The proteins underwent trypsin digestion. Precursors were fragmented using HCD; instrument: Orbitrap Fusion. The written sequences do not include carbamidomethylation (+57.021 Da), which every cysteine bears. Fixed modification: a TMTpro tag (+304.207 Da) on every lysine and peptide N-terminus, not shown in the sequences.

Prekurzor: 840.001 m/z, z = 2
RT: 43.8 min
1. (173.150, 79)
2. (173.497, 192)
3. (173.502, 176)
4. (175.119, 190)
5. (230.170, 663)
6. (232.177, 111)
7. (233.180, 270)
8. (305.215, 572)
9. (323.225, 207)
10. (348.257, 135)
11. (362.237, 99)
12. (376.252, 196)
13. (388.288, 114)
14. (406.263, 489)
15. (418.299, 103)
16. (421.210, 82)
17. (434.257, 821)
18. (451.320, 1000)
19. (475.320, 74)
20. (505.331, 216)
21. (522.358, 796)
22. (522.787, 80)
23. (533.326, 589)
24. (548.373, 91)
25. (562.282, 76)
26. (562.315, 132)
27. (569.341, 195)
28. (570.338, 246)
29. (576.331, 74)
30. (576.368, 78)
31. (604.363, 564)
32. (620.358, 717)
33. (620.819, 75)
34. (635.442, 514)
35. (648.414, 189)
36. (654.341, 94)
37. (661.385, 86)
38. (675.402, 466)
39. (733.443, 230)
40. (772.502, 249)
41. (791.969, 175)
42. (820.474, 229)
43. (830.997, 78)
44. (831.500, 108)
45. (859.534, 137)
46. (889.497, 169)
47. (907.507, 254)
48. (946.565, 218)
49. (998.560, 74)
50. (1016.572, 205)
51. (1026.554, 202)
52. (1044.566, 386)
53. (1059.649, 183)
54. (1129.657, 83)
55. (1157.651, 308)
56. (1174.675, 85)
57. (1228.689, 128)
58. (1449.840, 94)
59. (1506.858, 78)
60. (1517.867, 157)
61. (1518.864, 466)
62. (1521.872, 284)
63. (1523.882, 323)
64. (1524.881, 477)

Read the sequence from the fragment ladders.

From precursor m/z 840.001 and charge 2+, the neutral mass comes to 1677.987 Da.

y ions: C-terminus first, starting mass water plus a proton (19.018):
y1 451.320: +432.302 = K(+304.21)
y2 522.358: +71.038 = A
y3 635.442: +113.084 = L/I
y4 772.502: +137.060 = H
y5 859.534: +87.032 = S
y6 946.565: +87.031 = S
y7 1059.649: +113.084 = L/I
y8 1174.675: +115.026 = D
Last y -> MH+ (whole peptide): 504.32 = perhaps L/I + S, or T + V, after taking off the terminal +304.21 (order unknown)

The b ladder begins at 1.007 (a proton) and is read from the N-terminus:
b1 406.263: +405.256 = T with the terminal +304.21
b2 505.331: +99.068 = V
b3 620.358: +115.027 = D
b4 733.443: +113.085 = L/I
b5 820.474: +87.031 = S
b6 907.507: +87.033 = S
b7 1044.566: +137.059 = H
b8 1157.651: +113.085 = L/I
b9 1228.689: +71.038 = A
What remains between the final b ion and the whole peptide (MH+, less water)? 432.30 = K(+304.21)

It matches TVDLSSHLAK, which is 1677.991 Da by calculation. Caveat: nothing in these steps tells L from I.

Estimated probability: 99%
Assigned peaks:
| m/z | ion |
|---|---|
| 451.320 | y_1 |
| 522.358 | y_2 |
| 620.358 | b_3 |
| 305.215 | whole tag |
| 635.442 | y_3 |
| 406.263 | b_1 |
| 1044.566 | b_7 |
| 1157.651 | b_8 |
| 907.507 | b_6 |
| 772.502 | y_4 |
| 733.443 | b_4 |
| 820.474 | b_5 |
| 946.565 | y_6 |
| 505.331 | b_2 |
| 1016.572 | a_7 |
| 1026.554 | b_7-H2O |
| 1059.649 | y_7 |
| 889.497 | b_6-H2O |
| 859.534 | y_5 |
| 1228.689 | b_9 |
| 831.500 | precursor-H2O^2 13C |
| 1174.675 | y_8 |
| 1129.657 | a_8 |
| 522.787 | b_7^2 |
| 830.997 | precursor-H2O^2 |